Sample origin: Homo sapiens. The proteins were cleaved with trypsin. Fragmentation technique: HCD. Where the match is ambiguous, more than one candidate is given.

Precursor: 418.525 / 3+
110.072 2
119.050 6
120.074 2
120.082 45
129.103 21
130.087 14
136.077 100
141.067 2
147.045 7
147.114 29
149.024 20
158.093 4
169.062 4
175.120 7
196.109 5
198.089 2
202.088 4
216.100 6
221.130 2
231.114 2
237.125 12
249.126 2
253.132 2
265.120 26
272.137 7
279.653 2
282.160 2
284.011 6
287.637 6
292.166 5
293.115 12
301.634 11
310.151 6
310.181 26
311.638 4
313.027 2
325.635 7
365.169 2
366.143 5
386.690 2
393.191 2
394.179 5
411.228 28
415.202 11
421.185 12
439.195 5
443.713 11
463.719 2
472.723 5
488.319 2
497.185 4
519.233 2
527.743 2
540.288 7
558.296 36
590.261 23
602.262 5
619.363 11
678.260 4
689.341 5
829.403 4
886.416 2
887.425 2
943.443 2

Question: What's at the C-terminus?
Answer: Lysine, K.

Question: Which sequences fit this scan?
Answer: YEGGGTMFTYK (prob. 99%)

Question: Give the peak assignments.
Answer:
* 120.082 = immonium F
* 129.103 = y1-H2O
* 130.087 = y1-NH3
* 136.077 = immonium Y
* 147.114 = y1
* 198.089 = internal-GGT-H2O
* 216.100 = internal-GGT
* 221.130 = internal-FT-CO
* 231.114 = internal-FT-H2O
* 249.126 = internal-FT
* 265.120 = a2
* 279.653 = y4^2
* 292.166 = y2-H2O
* 293.115 = b2
* 310.181 = y2
* 386.690 = y6-H2O^2
* 411.228 = y3
* 415.202 = y7-H2O^2
* 443.713 = y8-H2O^2
* 472.723 = y9-NH3^2
* 540.288 = y4-H2O
* 558.296 = y4
* 678.260 = b7-H2O
* 689.341 = y5
* 829.403 = y7-H2O
* 886.416 = y8-H2O
* 887.425 = y8-H2O isotope
* 943.443 = y9-H2O

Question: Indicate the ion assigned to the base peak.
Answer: At m/z 136.077: immonium Y, corresponding to the immonium ion of tyrosine.

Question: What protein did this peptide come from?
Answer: Thrombospondin type-1 domain-containing protein 4 (THSD4, Q6ZMP0), residues 475 to 485.

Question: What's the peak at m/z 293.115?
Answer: It is b2 at m/z 293.115: the first 2 residues (YE), charge 1+.

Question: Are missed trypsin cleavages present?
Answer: It has none.